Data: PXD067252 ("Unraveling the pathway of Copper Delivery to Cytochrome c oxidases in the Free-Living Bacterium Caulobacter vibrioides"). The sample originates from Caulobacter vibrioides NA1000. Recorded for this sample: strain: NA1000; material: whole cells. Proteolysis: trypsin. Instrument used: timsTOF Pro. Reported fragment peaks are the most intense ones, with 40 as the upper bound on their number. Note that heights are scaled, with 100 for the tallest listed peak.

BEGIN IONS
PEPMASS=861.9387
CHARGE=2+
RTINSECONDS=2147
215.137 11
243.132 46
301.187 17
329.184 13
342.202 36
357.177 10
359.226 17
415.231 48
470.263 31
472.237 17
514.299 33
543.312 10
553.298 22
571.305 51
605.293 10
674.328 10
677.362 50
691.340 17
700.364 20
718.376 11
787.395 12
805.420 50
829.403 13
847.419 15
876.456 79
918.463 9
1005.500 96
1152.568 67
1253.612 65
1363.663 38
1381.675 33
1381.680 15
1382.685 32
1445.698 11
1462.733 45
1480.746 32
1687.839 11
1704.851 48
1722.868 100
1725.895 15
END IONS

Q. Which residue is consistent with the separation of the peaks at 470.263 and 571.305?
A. Peak-to-peak difference 101.042; matches threonine (T), residue mass 101.048.

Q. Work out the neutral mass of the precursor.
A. Take the m/z, subtract 1.00728, multiply what remains by 2, and you get 1721.863 Da.

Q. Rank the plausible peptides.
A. LEVQTFEAQYVNGPK
Certainty: 99%

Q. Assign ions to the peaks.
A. a2 (215.137) | b2 (243.132) | y3 (301.187) | int. VQT (329.184) | b3 (342.202) | int. EVQ (357.177) | y4 (415.231) | b4 (470.263) | y5 (514.299) | a5 (543.312) | b5-H2O (553.298) | b5 (571.305) | y6 (677.362) | y12^2 (691.340) | b6-H2O (700.364) | b6 (718.376) | y7 (805.420) | b7-H2O (829.403) | b7 (847.419) | y8 (876.456) | b8 (918.463) | y9 (1005.500) | y10 (1152.568) | y11 (1253.612) | y12-H2O (1363.663) | y12 (1381.675) | y12 isotope (1382.685) | y13-H2O (1462.733) | y13 (1480.746) | p (1722.868)